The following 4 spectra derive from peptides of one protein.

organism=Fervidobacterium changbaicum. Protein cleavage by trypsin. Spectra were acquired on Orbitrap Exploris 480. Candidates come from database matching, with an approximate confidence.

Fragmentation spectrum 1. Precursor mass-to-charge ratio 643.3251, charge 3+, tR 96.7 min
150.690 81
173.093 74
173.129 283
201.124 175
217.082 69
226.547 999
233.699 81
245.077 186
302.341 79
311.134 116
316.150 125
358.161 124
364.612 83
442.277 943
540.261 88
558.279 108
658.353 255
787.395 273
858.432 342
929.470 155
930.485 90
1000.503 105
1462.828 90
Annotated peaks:
* 173.129 = a2
* 201.124 = b2
* 217.082 = int. TD
* 245.077 = int. DE
* 316.150 = b3
* 358.161 = int. LDE
* 442.277 = y4
* 540.261 = b5-H2O
* 558.279 = b5
* 658.353 = y6
* 787.395 = y7
* 858.432 = y8
* 929.470 = y9
* 1000.503 = y10
Peptide matches:
- SLDELIEQAAAETDPAVR - 99%

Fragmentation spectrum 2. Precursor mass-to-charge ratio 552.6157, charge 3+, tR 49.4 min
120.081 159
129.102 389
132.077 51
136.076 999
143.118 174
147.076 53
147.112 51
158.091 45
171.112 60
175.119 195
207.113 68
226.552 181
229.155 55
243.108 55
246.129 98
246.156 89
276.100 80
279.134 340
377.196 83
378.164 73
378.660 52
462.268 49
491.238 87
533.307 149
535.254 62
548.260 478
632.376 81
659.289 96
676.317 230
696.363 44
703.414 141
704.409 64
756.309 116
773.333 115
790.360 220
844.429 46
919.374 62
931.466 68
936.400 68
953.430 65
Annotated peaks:
* 120.081 = imm F
* 136.076 = imm Y
* 143.118 = a2
* 158.091 = y1-NH3
* 171.112 = b2
* 175.119 = y1
* 243.108 = int. NQ
* 246.156 = y2
* 377.196 = y3
* 462.268 = int. KFSV
* 491.238 = y4
* 533.307 = b5
* 548.260 = y5
* 632.376 = b6
* 659.289 = y6-NH3
* 676.317 = y6
* 703.414 = b7
* 773.333 = y7-NH3
* 790.360 = y7
* 936.400 = y8-NH3
* 953.430 = y8
Peptide matches:
- GIKFSVAYNQGNMAR - 99%

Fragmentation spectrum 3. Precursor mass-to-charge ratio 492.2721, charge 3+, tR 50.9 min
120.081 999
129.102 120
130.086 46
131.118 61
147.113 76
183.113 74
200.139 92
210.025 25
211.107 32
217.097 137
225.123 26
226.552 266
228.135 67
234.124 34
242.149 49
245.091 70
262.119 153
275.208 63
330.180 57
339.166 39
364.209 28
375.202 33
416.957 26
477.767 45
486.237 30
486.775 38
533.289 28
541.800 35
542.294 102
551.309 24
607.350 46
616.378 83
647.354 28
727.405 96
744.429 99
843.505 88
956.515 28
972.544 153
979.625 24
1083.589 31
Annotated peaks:
* 120.081 = imm F
* 129.102 = y1-H2O
* 130.086 = y1-NH3
* 147.113 = y1
* 200.139 = int. NL-CO
* 228.135 = int. NL
* 234.124 = a2
* 242.149 = int. LQ
* 245.091 = b2-NH3
* 262.119 = b2
* 275.208 = y2
* 364.209 = y6-NH3 2+
* 375.202 = b3
* 477.767 = y8-H2O 2+
* 486.237 = b4-NH3
* 486.775 = y8 2+
* 541.800 = y9-H2O 2+
* 542.294 = y9-NH3 2+
* 607.350 = y10 2+
* 616.378 = y5
* 727.405 = y6-NH3
* 744.429 = y6
* 843.505 = y7
* 972.544 = y8
* 1083.589 = y9-NH3
Peptide matches:
- FNLQEVQNNLKK - 99%

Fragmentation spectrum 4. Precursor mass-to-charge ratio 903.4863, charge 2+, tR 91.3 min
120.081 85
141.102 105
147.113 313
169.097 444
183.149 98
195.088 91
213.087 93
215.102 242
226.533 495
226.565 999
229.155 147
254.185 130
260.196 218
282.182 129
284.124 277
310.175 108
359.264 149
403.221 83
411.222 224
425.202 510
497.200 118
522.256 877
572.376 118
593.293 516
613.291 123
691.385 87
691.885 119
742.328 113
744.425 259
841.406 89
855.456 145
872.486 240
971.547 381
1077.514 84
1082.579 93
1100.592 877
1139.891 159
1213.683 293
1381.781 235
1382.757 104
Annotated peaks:
* 141.102 = int. PA-CO
* 147.113 = y1
* 169.097 = int. PA
* 213.087 = int. DP
* 215.102 = int. VD
* 260.196 = y2
* 282.182 = a3
* 284.124 = int. DPA
* 310.175 = b3
* 359.264 = y3
* 411.222 = int. VVDP
* 425.202 = b4
* 522.256 = b5
* 572.376 = y5
* 593.293 = b6
* 691.385 = y13 2+
* 691.885 = y13 2+ isotope
* 744.425 = y7
* 855.456 = y8-NH3
* 872.486 = y8
* 971.547 = y9
* 1082.579 = y10-H2O
* 1100.592 = y10
* 1213.683 = y11
* 1381.781 = y13
Peptide matches:
- (-17.03)-QVVDPAIEVQGDNVVIK - 99%

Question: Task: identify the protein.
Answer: ABC transporter substrate-binding protein (CBS1_09695, A0ABX5QTY2).

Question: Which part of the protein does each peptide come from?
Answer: QVVDPAIEVQGDNVVIK (179-195), FNLQEVQNNLKK (419-430), GIKFSVAYNQGNMAR (440-454), SLDELIEQAAAETDPAVR (545-562).

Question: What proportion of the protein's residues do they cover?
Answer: The coverage comes to 62 of 616 residues, or 10%.